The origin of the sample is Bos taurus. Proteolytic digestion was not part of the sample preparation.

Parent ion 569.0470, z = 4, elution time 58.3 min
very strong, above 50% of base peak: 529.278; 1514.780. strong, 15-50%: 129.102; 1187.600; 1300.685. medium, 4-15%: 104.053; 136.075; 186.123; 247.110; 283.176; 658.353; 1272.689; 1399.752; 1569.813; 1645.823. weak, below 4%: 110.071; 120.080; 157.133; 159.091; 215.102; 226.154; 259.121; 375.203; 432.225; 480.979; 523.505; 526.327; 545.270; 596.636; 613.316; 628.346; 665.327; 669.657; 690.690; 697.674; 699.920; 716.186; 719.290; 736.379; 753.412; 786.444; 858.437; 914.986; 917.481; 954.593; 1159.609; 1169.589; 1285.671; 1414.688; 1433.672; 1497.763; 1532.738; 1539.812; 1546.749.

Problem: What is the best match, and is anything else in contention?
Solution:
* DGPKFLKSGDAAIVDMVPGKPM (99%)

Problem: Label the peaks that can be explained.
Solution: 104.053 = immonium M, 120.080 = immonium F, 186.123 = int GK, 215.102 = int VD, 226.154 = int PK, 247.110 = y2, 283.176 = int GPK, 375.203 = y3, 432.225 = y4, 529.278 = y5, 545.270 = b5, 628.346 = y6, 658.353 = b6, 786.444 = b7, 1159.609 = a12, 1169.589 = b12-H2O, 1187.600 = b12, 1272.689 = a13, 1300.685 = b13, 1399.752 = b14, 1497.763 = b15-NH3, 1514.780 = b15, 1645.823 = b16

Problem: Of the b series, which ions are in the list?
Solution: b5, b6, b7, b12, b13, b14, b15 and b16.

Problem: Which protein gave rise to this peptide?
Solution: Elongation factor 1-alpha 1 (EEF1A1, P68103), residues 389 to 410 (shared; other genes: 4).